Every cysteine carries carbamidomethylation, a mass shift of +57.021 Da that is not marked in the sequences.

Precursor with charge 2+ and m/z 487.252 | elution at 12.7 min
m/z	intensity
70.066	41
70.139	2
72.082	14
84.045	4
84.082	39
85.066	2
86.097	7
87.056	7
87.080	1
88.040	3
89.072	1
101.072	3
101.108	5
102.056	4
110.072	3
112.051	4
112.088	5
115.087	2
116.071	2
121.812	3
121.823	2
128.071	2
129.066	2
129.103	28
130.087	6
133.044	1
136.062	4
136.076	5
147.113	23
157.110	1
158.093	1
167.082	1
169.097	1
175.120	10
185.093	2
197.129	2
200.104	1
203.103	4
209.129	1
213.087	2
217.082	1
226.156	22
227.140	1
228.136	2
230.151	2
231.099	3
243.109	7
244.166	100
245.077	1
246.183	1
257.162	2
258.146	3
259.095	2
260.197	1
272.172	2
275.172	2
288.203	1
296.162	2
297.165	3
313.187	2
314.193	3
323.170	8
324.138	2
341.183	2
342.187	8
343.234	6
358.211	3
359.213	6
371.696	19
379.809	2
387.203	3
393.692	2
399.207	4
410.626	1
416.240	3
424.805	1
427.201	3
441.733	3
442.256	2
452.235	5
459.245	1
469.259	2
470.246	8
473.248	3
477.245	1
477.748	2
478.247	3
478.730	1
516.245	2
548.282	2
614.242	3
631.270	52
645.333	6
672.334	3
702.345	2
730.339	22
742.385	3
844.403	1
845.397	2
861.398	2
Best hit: RETEDVPK
Posterior probability: 99%
Mods: none
Molecular formula: C40H68N12O16
Theoretical neutral mass: 972.4876 Da
Matched intensity: 64%
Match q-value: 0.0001
Assignments:
147.113: y1
244.166: y2
343.234: y3
387.203: b3
516.245: b4
631.270: b5
730.339: b6
129.103: y1-H2O
130.087: y1-NH3
226.156: y2-H2O
227.140: y2-NH3
614.242: b5-NH3
702.345: a6
478.247: parent-H2O^2
197.129: int VP
203.103: int ET-CO
213.087: int ET-H2O
217.082: int ED-CO
231.099: int ET
245.077: int ED
70.066: imm P
72.082: imm V
84.045: imm E-H2O
84.082: imm K-NH3
88.040: imm D
101.108: imm K
102.056: imm E
112.088: imm R-NH3

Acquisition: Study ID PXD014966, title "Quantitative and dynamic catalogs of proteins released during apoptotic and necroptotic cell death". Organism of origin: Homo sapiens. The study maps proteins released by human myeloid cells undergoing TNF-induced apoptosis or necroptosis using label-free proteomics in time-course experiments. These runs are total proteomes of cells treated with vehicle, a caspase inhibitor, or TNF plus a SMAC mimetic for 1 to 7 hours. Recorded for this sample: time: 7 h; method: label-free. Enzyme used for proteolysis: trypsin. Precursors were fragmented using HCD.